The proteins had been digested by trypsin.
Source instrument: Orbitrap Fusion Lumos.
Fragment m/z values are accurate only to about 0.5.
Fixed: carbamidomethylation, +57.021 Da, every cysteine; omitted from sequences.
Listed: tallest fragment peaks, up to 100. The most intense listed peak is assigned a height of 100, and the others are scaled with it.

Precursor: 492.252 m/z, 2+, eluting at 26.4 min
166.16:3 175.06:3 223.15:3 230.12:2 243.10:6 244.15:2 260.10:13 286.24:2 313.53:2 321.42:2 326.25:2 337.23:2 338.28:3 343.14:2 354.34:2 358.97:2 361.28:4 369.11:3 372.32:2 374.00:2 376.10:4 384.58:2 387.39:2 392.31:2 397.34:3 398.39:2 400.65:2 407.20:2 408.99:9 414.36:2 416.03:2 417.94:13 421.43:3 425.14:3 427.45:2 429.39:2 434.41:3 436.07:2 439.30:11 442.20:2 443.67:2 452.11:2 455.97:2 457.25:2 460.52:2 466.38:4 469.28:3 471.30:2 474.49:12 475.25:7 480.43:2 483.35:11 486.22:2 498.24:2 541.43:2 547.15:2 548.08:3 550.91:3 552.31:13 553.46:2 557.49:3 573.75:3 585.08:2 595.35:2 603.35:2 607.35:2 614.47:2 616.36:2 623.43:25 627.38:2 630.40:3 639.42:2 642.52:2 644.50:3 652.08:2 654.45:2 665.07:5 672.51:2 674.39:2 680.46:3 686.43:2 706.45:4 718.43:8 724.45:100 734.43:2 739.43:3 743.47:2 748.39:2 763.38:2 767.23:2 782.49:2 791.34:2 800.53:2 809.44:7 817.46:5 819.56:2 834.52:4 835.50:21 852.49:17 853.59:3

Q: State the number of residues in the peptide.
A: Peptide length = 8 residues.

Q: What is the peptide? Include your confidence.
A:
- MQTALTYR: almost certain

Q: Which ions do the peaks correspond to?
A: 243.10: b2-NH3+; 260.10: b2+; 338.28: y2+; 343.14: b3-H2O+; 361.28: b3+; 417.94: y7-H2O++; 439.30: y3+; 483.35: precursor-H2O++; 552.31: y4+; 553.46: y4+ iso1; 623.43: y5+; 706.45: y6-H2O+; 724.45: y6+; 791.34: b7-H2O+; 809.44: b7+; 834.52: y7-H2O+; 835.50: y7-NH3+; 852.49: y7+; 853.59: y7+ iso1